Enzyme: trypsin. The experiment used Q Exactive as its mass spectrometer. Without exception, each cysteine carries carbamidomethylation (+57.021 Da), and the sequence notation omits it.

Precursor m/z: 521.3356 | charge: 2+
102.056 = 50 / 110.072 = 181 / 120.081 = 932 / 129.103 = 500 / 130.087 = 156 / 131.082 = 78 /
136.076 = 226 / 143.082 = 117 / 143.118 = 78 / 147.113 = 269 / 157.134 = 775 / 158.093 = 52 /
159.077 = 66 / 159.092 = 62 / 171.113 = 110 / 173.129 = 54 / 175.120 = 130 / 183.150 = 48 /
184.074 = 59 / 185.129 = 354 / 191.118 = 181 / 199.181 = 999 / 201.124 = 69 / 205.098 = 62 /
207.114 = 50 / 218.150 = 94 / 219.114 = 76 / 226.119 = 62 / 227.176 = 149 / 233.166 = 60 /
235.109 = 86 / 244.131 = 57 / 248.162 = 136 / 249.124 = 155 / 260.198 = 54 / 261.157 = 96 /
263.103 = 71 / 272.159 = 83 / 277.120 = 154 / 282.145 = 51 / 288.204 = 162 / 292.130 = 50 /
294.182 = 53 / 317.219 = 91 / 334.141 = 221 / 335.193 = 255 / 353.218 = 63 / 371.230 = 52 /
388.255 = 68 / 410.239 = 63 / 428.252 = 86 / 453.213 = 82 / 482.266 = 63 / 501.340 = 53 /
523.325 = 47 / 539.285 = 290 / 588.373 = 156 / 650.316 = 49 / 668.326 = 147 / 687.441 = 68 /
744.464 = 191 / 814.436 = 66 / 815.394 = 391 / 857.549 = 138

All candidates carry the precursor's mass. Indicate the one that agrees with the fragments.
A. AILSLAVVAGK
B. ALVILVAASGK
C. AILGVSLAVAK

C
Matches (b and y ions) = 4 for A, 3 for B and 10 for C.

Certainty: firm, 99%
Fragment assignments:
157.134 a2
129.103 y1-18
185.129 b2
147.113 y1
744.464 y8
130.087 y1-17
588.373 y6
857.549 y9
218.150 y2
317.219 y3
272.159 internal SLA
201.124 y2-17
687.441 y7
388.255 y4
226.119 internal GVS-18
244.131 internal GVS
501.340 y5
371.230 y4-17
523.325 b6-18